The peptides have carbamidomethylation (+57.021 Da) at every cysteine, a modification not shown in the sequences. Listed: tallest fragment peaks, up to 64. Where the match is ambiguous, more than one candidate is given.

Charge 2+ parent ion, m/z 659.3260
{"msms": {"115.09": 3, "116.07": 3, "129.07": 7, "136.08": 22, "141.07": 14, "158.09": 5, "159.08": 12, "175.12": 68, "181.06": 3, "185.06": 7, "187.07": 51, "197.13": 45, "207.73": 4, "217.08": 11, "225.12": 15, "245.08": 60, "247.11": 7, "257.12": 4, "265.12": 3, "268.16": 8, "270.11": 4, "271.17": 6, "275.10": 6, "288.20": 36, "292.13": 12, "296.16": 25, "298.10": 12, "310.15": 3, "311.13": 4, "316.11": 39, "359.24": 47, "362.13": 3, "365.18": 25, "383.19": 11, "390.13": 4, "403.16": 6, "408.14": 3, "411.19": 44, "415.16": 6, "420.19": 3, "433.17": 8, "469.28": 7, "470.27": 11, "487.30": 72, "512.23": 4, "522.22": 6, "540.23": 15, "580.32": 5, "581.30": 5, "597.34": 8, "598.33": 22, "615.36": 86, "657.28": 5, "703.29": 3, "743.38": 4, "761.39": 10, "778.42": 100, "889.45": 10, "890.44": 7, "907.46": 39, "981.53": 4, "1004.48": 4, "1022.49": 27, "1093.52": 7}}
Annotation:
ion	m/z
y6	778.42
y5	615.36
y4	487.30
y1	175.12
internal DE	245.08
internal AD	187.07
y3	359.24
a2	197.13
b4	411.19
internal ADE	316.11
y7	907.46
y2	288.20
y8	1022.49
b3	296.16
y5-NH3	598.33
imm. Y	136.08
b5	540.23
b2	225.12
internal AD-CO	159.08
internal YQ	292.13
internal ADE-H2O	298.10
a4	383.19
internal DE-CO	217.08
y4-NH3	470.27
y7-H2O	889.45
y6-NH3	761.39
a3	268.16
y7-NH3	890.44
y9	1093.52
y4-H2O	469.28
b5-H2O	522.22
y2-NH3	271.17
y1-NH3	158.09
internal QQ	257.12
y8-H2O	1004.48
internal DEY-H2O	390.13
a5	512.23
b6	703.29
internal DEY	408.14
internal YQQ	420.19
Ranked matches:
  (-17.03)-QIADEYQQALR, confident, 99%
Modifications: cyclisation to pyroglutamate on the N-terminus; Chemical formula: C57H88N16O20; Monoisotopic mass: 1316.6361 Da; Intensity explained: 87%; Precursor neutral mass: 1316.637 Da

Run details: Digestion of the proteins employed trypsin. Spectra were recorded on Q Exactive using HCD fragmentation.